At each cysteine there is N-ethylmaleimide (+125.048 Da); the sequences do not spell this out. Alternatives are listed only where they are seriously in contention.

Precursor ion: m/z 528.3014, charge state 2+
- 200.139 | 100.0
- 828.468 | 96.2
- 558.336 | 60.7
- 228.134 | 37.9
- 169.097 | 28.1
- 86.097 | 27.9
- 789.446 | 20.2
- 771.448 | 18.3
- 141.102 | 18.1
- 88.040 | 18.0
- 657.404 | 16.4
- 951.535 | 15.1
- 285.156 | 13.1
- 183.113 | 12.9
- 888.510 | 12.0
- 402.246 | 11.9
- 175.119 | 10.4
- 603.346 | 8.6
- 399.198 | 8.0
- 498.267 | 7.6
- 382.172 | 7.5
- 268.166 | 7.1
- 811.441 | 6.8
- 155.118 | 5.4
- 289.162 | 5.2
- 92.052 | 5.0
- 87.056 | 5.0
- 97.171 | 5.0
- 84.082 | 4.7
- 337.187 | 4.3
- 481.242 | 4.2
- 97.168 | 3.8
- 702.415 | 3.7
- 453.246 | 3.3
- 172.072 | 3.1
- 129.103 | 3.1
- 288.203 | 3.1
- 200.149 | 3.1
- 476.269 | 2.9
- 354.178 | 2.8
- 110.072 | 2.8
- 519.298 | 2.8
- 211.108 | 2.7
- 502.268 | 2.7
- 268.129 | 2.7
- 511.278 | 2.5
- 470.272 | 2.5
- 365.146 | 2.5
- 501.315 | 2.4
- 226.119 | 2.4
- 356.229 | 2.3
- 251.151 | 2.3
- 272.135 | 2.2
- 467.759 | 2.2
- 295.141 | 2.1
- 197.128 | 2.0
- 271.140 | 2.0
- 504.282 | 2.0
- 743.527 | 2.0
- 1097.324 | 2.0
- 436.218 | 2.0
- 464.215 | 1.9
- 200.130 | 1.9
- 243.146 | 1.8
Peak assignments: [(175.119, "y1"), (289.162, "y2"), (402.246, "y3"), (501.315, "y4"), (558.336, "y5"), (657.404, "y6"), (771.448, "y7"), (828.468, "y8"), (228.134, "b2"), (285.156, "b3"), (399.198, "b4"), (498.267, "b5"), (272.135, "y2-NH3"), (811.441, "y8-NH3"), (211.108, "b2-NH3"), (268.129, "b3-NH3"), (382.172, "b4-NH3"), (481.242, "b5-NH3"), (87.056, "a1"), (200.139, "a2"), (470.272, "a5"), (519.298, "parent-H2O 2+"), (172.072, "int GN"), (271.140, "int GNV"), (86.097, "Imm-L/I")]
Top candidate: NLGNVGVLNR (confidence 0.99)
Chemical formula: C44H78N16O14; From protein: UDP-glucose:glycoprotein glucosyltransferase (Uggt, Q09332); Residues whose order the peaks leave open: N1-L2

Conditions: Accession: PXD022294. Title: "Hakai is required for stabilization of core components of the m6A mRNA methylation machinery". Sample species: Drosophila melanogaster. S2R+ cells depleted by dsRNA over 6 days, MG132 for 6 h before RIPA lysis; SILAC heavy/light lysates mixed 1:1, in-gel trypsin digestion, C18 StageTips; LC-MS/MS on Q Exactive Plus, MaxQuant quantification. Enzyme used for proteolysis: trypsin. Instrument: Q Exactive Plus, HCD.